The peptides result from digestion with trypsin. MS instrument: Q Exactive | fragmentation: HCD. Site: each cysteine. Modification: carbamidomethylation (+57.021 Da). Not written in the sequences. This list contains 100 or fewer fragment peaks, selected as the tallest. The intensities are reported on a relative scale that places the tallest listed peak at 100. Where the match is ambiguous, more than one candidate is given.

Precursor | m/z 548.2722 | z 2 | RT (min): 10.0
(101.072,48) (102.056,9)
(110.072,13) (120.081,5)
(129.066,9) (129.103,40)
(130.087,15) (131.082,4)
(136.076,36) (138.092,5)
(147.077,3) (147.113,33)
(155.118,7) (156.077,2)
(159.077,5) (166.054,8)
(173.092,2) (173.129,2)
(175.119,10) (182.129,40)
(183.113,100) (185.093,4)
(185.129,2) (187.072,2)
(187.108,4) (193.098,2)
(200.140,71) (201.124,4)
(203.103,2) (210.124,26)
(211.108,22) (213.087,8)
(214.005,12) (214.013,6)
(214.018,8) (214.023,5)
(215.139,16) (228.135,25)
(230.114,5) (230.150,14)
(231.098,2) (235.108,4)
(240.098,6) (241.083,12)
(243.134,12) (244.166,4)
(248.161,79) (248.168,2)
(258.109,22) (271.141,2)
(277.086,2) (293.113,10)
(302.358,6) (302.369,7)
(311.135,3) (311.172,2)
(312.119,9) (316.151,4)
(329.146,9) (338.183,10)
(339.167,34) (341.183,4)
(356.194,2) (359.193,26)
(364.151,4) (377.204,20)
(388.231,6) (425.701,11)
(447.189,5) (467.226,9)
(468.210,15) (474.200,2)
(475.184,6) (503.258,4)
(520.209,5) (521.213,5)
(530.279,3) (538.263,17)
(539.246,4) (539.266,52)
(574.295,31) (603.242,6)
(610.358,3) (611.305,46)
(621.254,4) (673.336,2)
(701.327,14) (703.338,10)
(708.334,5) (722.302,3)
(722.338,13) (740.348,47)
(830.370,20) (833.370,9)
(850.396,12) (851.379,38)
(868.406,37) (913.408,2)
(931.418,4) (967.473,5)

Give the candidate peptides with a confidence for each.
QVQEAYETK
ID confidence: 99%

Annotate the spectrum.
- a(1), 101.07
- imm E, 102.06
- y(1)-H2O, 129.10
- y(1)-NH3, 130.09
- imm Y, 136.08
- y(1), 147.11
- a(2), 200.14
- internal ET-CO, 203.10
- b(2)-H2O, 210.12
- b(2)-NH3, 211.11
- internal ET-H2O, 213.09
- b(2), 228.14
- internal QE-CO, 230.11
- y(2)-H2O, 230.15
- internal ET, 231.10
- internal AY, 235.11
- internal QE-H2O, 240.10
- y(2), 248.16
- internal QE, 258.11
- internal YE, 293.11
- internal QEA-H2O, 311.14
- internal QEA, 329.15
- b(3)-H2O, 338.18
- b(3)-NH3, 339.17
- b(3), 356.19
- y(3)-H2O, 359.19
- internal EAY, 364.15
- y(3), 377.20
- y(7)-H2O++, 425.70
- b(4)-H2O, 467.23
- b(4)-NH3, 468.21
- b(5)-H2O, 538.26
- b(5)-NH3, 539.25
- prec-H2O++, 539.27
- y(5), 611.31
- b(6)-H2O, 701.33
- y(6)-H2O, 722.34
- y(6), 740.35
- b(7)-H2O, 830.37
- y(7)-H2O, 850.40
- y(7)-NH3, 851.38
- y(7), 868.41
- b(8)-H2O, 931.42
- y(8), 967.47